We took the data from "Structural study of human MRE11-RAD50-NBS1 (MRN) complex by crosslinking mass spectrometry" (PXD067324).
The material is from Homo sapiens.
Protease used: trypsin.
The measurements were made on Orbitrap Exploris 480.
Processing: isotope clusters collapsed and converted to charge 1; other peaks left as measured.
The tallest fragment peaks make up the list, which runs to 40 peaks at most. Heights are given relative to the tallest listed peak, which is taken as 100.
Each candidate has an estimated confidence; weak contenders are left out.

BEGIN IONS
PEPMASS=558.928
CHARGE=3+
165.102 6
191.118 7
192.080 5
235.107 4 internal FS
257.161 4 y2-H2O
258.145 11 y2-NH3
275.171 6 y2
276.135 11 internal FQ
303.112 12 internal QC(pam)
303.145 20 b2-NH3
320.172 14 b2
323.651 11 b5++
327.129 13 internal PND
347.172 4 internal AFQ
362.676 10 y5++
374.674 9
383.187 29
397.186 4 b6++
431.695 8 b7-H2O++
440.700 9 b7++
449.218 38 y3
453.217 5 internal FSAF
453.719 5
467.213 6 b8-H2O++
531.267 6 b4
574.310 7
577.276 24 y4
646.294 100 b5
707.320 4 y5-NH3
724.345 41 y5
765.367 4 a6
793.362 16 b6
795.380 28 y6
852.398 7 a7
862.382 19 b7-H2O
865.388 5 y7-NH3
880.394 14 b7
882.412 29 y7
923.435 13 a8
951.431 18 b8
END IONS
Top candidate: YRPNDFSAFQC(pam)QK 0.90
PTMs: propionamide on C11; Theoretical neutral mass: 1673.7620 Da; Bond coverage: 9 of 12; Source protein: Serine-protein kinase ATM (ATM, Q13315)